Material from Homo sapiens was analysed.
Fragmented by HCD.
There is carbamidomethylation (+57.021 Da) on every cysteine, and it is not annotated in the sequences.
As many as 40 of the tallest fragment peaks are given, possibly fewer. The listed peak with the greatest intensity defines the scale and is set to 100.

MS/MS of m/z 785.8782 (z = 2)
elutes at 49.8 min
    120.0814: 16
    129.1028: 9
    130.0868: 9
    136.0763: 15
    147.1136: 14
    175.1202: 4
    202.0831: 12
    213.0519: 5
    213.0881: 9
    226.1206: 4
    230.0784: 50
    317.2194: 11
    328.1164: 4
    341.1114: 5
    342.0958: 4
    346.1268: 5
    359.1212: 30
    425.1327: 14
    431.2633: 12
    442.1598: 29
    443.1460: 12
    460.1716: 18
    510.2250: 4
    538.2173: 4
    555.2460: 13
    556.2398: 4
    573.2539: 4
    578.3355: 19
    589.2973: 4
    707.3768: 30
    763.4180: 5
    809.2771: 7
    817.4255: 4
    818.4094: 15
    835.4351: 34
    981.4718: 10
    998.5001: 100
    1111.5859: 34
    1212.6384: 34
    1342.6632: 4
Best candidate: NDETLYQEFNGLK
Probability: 0.99
Elemental formula: C69H103N17O25
Theoretical neutral mass: 1569.7311 Da
Error: +6.8 ppm
Bonds covered: 10 of 12
Source protein: Chitotriosidase-1 (CHIT1, Q13231)
Measured neutral mass: 1569.742 Da
Residues the ladder does not order: N1-D2, G11-L12
Marked peaks:
120.08: F immonium
129.10: y1-H2O
130.09: y1-NH3
136.08: Y immonium
147.11: y1
202.08: a2
213.05: b2-NH3
230.08: b2
317.22: y3
328.12: int. DET-H2O
341.11: b3-H2O
342.10: b3-NH3
346.13: int. DET
359.12: b3
431.26: y4
442.16: b4-H2O
443.15: b4-NH3
460.17: b4
555.25: b5-H2O
573.25: b5
578.34: y5
707.38: y6
817.43: y7-H2O
818.41: y7-NH3
835.44: y7
981.47: y8-NH3
998.50: y8
1111.59: y9
1212.64: y10